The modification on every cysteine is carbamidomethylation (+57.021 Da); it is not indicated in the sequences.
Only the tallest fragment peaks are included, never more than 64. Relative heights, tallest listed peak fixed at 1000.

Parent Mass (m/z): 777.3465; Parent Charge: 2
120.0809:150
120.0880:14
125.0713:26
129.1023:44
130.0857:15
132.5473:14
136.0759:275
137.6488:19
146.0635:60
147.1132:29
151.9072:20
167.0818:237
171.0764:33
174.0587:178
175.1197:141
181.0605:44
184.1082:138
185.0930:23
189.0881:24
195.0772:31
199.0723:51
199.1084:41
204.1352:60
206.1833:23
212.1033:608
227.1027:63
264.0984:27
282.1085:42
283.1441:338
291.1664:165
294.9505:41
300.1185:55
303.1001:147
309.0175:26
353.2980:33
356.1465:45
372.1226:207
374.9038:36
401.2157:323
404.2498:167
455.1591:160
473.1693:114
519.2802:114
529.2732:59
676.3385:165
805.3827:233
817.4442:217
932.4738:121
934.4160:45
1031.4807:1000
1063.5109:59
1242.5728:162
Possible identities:
1) YFPN(deam)PEEFQPER (55%)
2) YFPNPEEFQPER at M+1 (45%)
From protein: Cytochrome P450 4V2 (CYP4V2, Q6ZWL3)
Protein positions: 432-443
Taxon: Homo sapiens
Neutral mass: 1552.678 Da
Ion assignments, taking the likeliest candidate: 120.08 imm(F), 136.08 imm(Y), 175.12 y1, 199.11 internal PE-CO, 227.10 internal PE, 283.14 a2, 356.15 internal PEE, 401.22 y3, 529.27 y4, 676.34 y5, 805.38 y6, 934.42 y7, 1031.48 y8

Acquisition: Organism(s): Homo sapiens. Cleaved with trypsin. The data were collected using HCD fragmentation.